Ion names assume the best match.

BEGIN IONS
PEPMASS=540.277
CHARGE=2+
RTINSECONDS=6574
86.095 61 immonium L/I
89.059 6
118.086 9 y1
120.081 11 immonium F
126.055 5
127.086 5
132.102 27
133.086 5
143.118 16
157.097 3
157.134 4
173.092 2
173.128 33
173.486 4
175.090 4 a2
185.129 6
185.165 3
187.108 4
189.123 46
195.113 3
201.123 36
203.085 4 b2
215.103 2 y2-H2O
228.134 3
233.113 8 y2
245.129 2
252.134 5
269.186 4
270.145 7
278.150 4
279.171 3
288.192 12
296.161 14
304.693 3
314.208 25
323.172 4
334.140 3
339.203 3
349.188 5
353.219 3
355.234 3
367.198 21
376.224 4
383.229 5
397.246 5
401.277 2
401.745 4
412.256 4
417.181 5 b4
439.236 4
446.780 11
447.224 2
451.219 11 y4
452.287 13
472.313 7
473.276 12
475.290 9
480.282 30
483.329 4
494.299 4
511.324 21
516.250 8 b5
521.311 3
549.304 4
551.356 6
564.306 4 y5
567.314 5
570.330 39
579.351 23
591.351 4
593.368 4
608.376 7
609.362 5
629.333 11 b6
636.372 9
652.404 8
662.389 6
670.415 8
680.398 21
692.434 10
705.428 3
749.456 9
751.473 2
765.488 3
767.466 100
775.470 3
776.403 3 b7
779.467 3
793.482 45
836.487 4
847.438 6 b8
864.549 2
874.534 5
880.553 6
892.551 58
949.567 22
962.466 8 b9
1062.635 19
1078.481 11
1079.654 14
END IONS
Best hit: AMVDVIFADV (prob. 90%)
PTMs: none
Taxon: Homo sapiens
Precursor neutral mass: 1078.539 Da
Order not fixed by the main ion series: A1-M2, V3-D4
Probably mixed in: SLLPPTALVGL/2 at m/z 540.84, with y1 132.102, y2 189.123, b2 201.123, y3 288.192, b3 314.208, y4 401.277, y5 472.313, b6 609.362, y7 670.415, b7 680.398, y8 767.466, b8 793.482, y9 880.553, b9 892.551, b10 949.567

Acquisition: Taxonomy: Homo sapiens. The sample: run type: fraction series; strain: SK-N-MC expressing HLA-A*02:01; material: cells; health: Ewing sarcoma; treatment: untreated; extract: HLA class I peptides (bb7.2 immunoprecipitation); fraction: 1. The peptides were measured without protease digestion. Instrument: Orbitrap Fusion.